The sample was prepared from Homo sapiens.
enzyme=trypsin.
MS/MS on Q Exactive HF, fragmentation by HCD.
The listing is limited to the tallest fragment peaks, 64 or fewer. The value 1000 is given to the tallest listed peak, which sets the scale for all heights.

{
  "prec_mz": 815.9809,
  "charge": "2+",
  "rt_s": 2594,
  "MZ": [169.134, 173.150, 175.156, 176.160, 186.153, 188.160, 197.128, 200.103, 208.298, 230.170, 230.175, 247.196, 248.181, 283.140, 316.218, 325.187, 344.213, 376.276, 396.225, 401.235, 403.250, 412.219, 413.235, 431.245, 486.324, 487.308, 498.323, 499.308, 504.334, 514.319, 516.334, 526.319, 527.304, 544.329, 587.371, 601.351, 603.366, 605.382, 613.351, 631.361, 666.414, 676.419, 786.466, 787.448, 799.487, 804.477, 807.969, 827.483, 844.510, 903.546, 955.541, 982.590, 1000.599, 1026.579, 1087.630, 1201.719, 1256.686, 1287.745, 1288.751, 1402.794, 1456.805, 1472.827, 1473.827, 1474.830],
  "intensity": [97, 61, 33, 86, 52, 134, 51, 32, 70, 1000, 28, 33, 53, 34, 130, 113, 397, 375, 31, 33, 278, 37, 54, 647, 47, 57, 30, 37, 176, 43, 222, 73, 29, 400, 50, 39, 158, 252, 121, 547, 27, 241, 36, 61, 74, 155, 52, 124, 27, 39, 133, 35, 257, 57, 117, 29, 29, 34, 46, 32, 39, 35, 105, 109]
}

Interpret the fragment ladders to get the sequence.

The precursor's neutral mass is 1629.947 Da, given m/z 815.9809 and charge 2+.

The y ions, taken from the C-terminus, build up from water plus a proton (19.018):
y1 376.276: +357.258 = K(+229.16)
y2 504.334: +128.058 = Q
y3 605.382: +101.048 = T
y4 676.419: +71.037 = A
y5 804.477: +128.058 = Q
y6 903.546: +99.069 = V
y7 1000.599: +97.053 = P
y8 1087.630: +87.031 = S
y10 1287.745: +200.115 = a gap that fits L/I + S, or T + V (order open)
Difference between MH+ and the last y ion: 343.21 = N with the terminal +229.16

The b ions, taken from the N-terminus, build up from a proton (1.007):
b1 344.213: +343.206 = N with the terminal +229.16
b2 431.245: +87.032 = S
b3 544.329: +113.084 = L/I
b4 631.361: +87.032 = S
b6 827.483: +196.122 = a gap that fits P + V (order open)
b7 955.541: +128.058 = Q
b8 1026.579: +71.038 = A
Gap from the last b ion to MH+ - H2O: 586.36 = unidentified residues

The peptide [+229.1629]-NSLSPVQATQK[+229.1629] is the match, with a theoretical mass of 1629.946 Da. The mass differences alone cannot distinguish L from I.

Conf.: very high, 99%
Identified fragments: tag ion 230.170, b2 431.245, b4 631.361, b3 544.329, b1 344.213, y1 376.276, a2 403.250, y7 1000.599, y3 605.382, y4 676.419, a3 516.334, y2 504.334, a4 603.366, y5 804.477, b7 955.541, a1 316.218, b6 827.483, b4-H2O 613.351, y8 1087.630, int. PVQ 325.187, int. PV-CO 169.134, a6 799.487, b3-H2O 526.319, y5-NH3 787.448, b8 1026.579, y2-NH3 487.308, b2-H2O 413.235, int. PV 197.128, y3-H2O 587.371, y2-H2O 486.324, y10 M+1 1288.751, y6 903.546, int. SPVQ 412.219, y5-H2O 786.466, y7-H2O 982.590, y10 1287.745, int. QA 200.103, int. PVQA 396.225, b3-NH3 527.304